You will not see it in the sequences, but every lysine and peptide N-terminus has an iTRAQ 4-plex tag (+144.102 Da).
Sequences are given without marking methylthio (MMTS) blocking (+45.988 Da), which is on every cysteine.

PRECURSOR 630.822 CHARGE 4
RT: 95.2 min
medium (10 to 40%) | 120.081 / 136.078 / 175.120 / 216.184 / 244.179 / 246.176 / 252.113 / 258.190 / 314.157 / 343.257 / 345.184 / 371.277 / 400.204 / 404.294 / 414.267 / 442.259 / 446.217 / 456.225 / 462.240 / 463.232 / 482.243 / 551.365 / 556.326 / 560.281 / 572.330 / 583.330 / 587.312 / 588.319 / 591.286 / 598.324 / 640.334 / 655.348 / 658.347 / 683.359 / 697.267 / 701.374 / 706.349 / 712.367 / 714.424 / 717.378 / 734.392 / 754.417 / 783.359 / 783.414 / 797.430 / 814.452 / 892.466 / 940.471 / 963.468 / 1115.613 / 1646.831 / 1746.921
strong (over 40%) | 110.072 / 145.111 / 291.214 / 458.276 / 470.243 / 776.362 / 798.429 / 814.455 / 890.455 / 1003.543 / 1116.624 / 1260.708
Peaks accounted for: 291.214: y_1; 470.243: b_3; 110.072: immonium H; 404.294: y_2; 442.259: a_3; 706.349: b_17^3; 551.365: y_3; 120.081: immonium F; 783.414: b_6; 136.078: immonium Y; 712.367: b_5; 714.424: y_4; 583.330: b_4
Potential peptides:
1. TSHIEAITIHTDNNDYFLK (confidence 0.90)
Molecular formula: C107[13C]6H174N28[15N]2O35 | Calculated monoisotopic mass: 2519.2900 Da | Cleavages seen: 8 of 18 | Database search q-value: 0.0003 | From protein: Uncharacterized protein (DN052_15680, A0A2W1KC92) | Species: Acidithiobacillus ferrooxidans | Residues whose order the peaks leave open: T1-H3, I7-D15

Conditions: The specimen is from Acidithiobacillus ferrooxidans ATCC 53993. The study asks how the biomining acidophile Acidithiobacillus ferrooxidans ATCC 53993 copes with high cadmium concentrations. Cells grown without cadmium, cells adapted to 100 mM CdSO4 and cells given a 60 min shock in 75 mM CdSO4 were compared by iTRAQ 4-plex quantitative proteomics. The three labelled samples were pooled into one mix, which was injected three times as technical replicates. Conditions of this sample: strain: ATCC 53993; material: cells; itraq mix: control (114), adapted to 100 mM CdSO4 (115), 60 min shock in 75 mM CdSO4 (116). Cleaved with trypsin. Acquisition instrument: TripleTOF 5600.